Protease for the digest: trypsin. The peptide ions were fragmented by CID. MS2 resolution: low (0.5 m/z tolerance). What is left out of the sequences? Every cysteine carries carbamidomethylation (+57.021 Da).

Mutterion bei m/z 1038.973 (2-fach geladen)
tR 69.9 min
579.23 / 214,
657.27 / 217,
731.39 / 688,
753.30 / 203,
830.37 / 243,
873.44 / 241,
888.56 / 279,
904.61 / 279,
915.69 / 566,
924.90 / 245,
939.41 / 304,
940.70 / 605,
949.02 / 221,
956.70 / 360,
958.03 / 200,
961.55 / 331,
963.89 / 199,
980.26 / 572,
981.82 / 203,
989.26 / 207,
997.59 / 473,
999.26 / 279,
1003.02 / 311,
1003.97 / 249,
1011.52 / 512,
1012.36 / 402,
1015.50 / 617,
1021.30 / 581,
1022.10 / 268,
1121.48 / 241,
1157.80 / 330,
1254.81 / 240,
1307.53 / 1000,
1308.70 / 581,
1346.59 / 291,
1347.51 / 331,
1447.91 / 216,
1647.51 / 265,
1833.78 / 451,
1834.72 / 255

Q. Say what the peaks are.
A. 657.27 -> b6 | 731.39 -> y7 | 753.30 -> b7-NH3 | 830.37 -> y8 | 924.90 -> y17(2+) | 939.41 -> b9-NH3 | 961.55 -> y9 | 989.26 -> y18(2+) | 1121.48 -> y10 | 1307.53 -> y12 | 1308.70 -> y12 isotope | 1346.59 -> b12 | 1647.51 -> b15 | 1833.78 -> b17 | 1834.72 -> b17 isotope

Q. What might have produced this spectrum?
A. VENQDAIDACMVGMLADPK (99%)